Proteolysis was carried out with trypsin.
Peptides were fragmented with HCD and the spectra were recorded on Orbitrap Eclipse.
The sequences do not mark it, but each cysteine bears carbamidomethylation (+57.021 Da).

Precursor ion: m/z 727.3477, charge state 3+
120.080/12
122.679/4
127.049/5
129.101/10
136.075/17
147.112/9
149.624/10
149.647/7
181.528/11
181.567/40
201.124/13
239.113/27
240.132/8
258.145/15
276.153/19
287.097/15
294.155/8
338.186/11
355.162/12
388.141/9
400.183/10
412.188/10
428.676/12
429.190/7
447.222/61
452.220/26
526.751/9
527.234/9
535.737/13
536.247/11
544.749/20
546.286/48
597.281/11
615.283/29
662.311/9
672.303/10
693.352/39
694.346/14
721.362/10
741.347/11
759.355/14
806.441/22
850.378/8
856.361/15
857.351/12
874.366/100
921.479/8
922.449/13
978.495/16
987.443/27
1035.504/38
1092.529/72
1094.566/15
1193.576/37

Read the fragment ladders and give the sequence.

The precursor, m/z 727.3477 with charge state 3+, has neutral mass 2179.021 Da.

From the C-terminus, the y series, with water plus one proton (19.018) as its origin:
y1 147.112: +128.094 = K
y2 276.153: +129.041 = E
y4 447.222: +171.069 = a gap that could be G + N
y5 546.286: +99.064 = V
y6 693.352: +147.066 = F
y7 806.441: +113.089 = L/I
y8 921.479: +115.038 = D
y9 978.495: +57.016 = G
y10 1035.504: +57.009 = G
y11 1092.529: +57.025 = G
y12 1193.576: +101.047 = T
The whole peptide (MH+) lies 986.45 above the last y ion, matching an unassigned stretch

The b ladder begins at 1.007 (a proton) and is read from the N-terminus:
b2 239.113: +238.106 = a gap that could be H + T
b3 338.186: +99.073 = V
b4 452.220: +114.034 = N
b5 615.283: +163.063 = Y
b6 672.303: +57.020 = G
b7 759.355: +87.052 = S
b8 874.366: +115.011 = D
b9 987.443: +113.077 = L/I

Result: {238.106}VNYGSDLTGGGDLFV{171.069}EK, incomplete where a mass is shown. L = Leu or Ile.

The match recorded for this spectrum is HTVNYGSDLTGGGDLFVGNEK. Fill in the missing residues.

Gap 238.106 -> HT (238.107)
Gap 171.069 -> GN (171.064)
Total: 2179.018 Da calculated, 2179.021 Da from the precursor.

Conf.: almost certain
Labelled peaks: y1 +K = 147.112, y2 +E = 276.153, y4 +GN = 447.222, y5 +V = 546.286, y6 +F = 693.352, y7 +L = 806.441, y8 +D = 921.479, y9 +G = 978.495, y10 +G = 1035.504, y11 +G = 1092.529, y12 +T = 1193.576, b2 +HT = 239.113, b3 +V = 338.186, b4 +N = 452.220, b5 +Y = 615.283, b6 +G = 672.303, b7 +S = 759.355, b8 +D = 874.366, b9 +L = 987.443, b10 2+ +T = 544.749, y1-H2O = 129.101, y2-H2O = 258.145, b5-H2O = 597.281, b8-H2O = 856.361, b8-NH3 = 857.351, b8-H2O 2+ = 428.676, b10-NH3 2+ = 536.247, internal TV = 201.124, internal GGGD = 287.097, internal VGNE = 400.183, imm. F = 120.080, imm. Y = 136.075